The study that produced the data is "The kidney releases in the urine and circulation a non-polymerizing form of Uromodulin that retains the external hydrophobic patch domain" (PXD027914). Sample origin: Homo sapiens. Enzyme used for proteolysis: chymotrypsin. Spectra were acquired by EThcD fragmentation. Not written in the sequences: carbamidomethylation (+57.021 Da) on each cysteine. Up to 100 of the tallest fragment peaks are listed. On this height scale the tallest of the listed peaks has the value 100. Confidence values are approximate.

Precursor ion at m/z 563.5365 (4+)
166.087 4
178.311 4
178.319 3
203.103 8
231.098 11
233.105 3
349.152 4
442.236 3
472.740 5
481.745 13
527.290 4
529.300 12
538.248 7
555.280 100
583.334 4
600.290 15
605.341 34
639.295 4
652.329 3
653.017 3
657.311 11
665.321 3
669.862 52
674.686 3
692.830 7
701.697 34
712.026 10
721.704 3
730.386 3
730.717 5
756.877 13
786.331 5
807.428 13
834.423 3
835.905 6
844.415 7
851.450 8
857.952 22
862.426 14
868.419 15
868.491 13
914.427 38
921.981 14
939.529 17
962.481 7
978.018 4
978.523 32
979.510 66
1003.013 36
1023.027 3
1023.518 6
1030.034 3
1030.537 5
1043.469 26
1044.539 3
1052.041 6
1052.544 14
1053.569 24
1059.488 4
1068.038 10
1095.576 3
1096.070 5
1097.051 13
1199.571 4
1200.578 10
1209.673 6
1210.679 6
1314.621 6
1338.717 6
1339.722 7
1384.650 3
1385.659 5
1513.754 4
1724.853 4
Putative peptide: TEAPLNPKANREKM[Oxidation]TQIM[Oxidation]F
Posterior probability: 99%
Elemental formula: C96H159N27O31S2
Error: +1.4 ppm
Bond coverage: 15 of 18
Observed mass: 2250.117 Da
Peak assignments: [(166.09, "y1+"), (1059.49, "y8+"), (665.32, "y10++"), (538.25, "z4+"), (639.30, "z5+"), (786.33, "z6+"), (914.43, "z7+"), (1043.47, "z8+"), (1199.57, "z9+"), (600.29, "z9++"), (657.31, "z10++"), (1384.65, "z11+"), (692.83, "z11++"), (756.88, "z12++"), (862.43, "z14++"), (1003.01, "z17++"), (712.03, "z18+++"), (231.10, "b2+"), (529.30, "c5+"), (868.49, "c8+"), (939.53, "c9+"), (1053.57, "c10+"), (527.29, "c10++"), (1209.67, "c11+"), (605.34, "c11++"), (1338.72, "c12+"), (669.86, "c12++"), (807.43, "c14++"), (857.95, "c15++"), (921.98, "c16++"), (978.52, "c17++"), (1052.04, "c18++"), (701.70, "c18+++"), (1200.58, "z9+H+"), (1314.62, "z10+H+"), (1385.66, "z11+H+"), (1513.75, "z12+H+"), (1724.85, "z14+H+"), (203.10, "a2+"), (1052.54, "c18++ isotope"), (1210.68, "c11+ isotope"), (1339.72, "c12+ isotope")]